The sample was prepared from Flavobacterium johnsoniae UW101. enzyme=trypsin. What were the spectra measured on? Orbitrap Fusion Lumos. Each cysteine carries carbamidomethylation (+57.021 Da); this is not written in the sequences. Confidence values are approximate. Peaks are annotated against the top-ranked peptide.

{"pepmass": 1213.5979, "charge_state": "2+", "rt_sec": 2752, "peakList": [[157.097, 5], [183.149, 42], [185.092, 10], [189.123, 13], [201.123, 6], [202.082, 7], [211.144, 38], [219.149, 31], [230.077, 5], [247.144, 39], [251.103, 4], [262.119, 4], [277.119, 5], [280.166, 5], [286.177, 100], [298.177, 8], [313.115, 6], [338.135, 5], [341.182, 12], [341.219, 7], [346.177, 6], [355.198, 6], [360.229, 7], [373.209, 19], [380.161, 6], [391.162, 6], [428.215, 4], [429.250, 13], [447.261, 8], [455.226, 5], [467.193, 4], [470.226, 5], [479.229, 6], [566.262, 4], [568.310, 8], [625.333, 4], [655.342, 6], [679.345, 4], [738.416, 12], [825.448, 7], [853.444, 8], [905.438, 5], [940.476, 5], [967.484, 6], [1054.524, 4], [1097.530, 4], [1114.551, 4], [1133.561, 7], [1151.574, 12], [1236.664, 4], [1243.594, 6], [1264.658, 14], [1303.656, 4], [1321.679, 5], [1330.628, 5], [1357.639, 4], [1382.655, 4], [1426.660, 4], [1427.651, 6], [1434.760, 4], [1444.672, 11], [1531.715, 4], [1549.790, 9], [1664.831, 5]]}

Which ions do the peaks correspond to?
- y2 +LG, 189.123
- y3 +P, 286.177
- y4 +S, 373.209
- b2 +FV, 247.144
- b3 +L, 360.229
- b4 +S, 447.261
- b10, 1151.574
- b11 +L, 1264.658
- b12 +G, 1321.679
- b13 +L, 1434.760
- b14 +D, 1549.790
- y4-H2O, 355.198
- y5-NH3, 470.226
- b4-H2O, 429.250
- b6-H2O, 679.345
- b10-H2O, 1133.561
- a2, 219.149
- a11, 1236.664
- SP-CO internal, 157.097
- PL-CO internal, 183.149
- SP internal, 185.092
- LS internal, 201.123
- NS internal, 202.082
- PL internal, 211.144
- DN internal, 230.077
- SY internal, 251.103
- NF internal, 262.119
- FE internal, 277.119
- SPL-H2O internal, 280.166
- SPL internal, 298.177
- SYS internal, 338.135
- PDK internal, 341.182
- NFE internal, 391.162
- SPDK internal, 428.215
- PDKN internal, 455.226
- PDKNL internal, 568.310
- PDKNLG internal, 625.333

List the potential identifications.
{"FVLSYSPDKNLGLDNFENSPLG": "99%"}